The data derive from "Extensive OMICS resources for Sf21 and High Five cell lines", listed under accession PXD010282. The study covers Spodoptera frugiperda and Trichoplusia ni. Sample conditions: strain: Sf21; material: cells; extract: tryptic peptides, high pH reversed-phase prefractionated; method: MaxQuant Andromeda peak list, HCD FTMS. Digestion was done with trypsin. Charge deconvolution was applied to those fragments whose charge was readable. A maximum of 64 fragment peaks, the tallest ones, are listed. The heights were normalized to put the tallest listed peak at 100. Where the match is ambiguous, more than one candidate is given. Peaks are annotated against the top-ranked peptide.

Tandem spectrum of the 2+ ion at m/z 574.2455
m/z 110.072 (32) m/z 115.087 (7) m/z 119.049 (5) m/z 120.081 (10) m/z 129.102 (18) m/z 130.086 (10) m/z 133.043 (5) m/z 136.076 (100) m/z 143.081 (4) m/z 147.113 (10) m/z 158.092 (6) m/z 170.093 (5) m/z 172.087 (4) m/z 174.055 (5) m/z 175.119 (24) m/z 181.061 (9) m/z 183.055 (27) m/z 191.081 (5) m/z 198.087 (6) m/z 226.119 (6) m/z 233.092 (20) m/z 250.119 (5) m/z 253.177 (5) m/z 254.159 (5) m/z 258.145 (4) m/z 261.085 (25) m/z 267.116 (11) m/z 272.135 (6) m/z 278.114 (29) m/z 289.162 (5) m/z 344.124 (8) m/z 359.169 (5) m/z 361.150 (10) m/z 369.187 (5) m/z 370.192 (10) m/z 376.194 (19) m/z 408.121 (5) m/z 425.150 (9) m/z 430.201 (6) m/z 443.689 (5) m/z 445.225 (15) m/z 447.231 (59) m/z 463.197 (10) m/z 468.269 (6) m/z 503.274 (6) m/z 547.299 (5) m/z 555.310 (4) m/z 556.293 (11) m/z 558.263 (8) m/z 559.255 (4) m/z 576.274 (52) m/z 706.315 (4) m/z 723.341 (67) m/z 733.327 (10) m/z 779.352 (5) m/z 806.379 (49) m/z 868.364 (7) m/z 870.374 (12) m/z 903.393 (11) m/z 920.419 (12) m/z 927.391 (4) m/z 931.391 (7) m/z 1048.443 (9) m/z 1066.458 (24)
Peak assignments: 120.08: F immonium, 136.08: Y immonium, 158.09: y(1)-NH3, 175.12: y(1), 250.12: a(2), 261.09: b(2)-NH3, 272.14: y(2)-NH3, 278.11: b(2), 289.16: y(2), 359.17: y(3)-NH3, 361.15: b(3)-CH4SO, 376.19: y(3), 408.12: b(3)-NH3, 425.15: b(3), 430.20: y(4)-NH3, 447.23: y(4), 558.26: y(5)-H2O, 576.27: y(5), 706.32: y(6)-NH3, 723.34: y(6), 806.38: y(7)-CH4SO, 870.37: y(7), 920.42: y(8)-CH4SO
Candidates:
#1 YNM[Oxidation]FEASNR (0.99)
Mods: oxidation on M3 | Elemental formula: C48H70N14O17S | Calculated monoisotopic mass: 1146.4764 Da | Matched intensity: 59%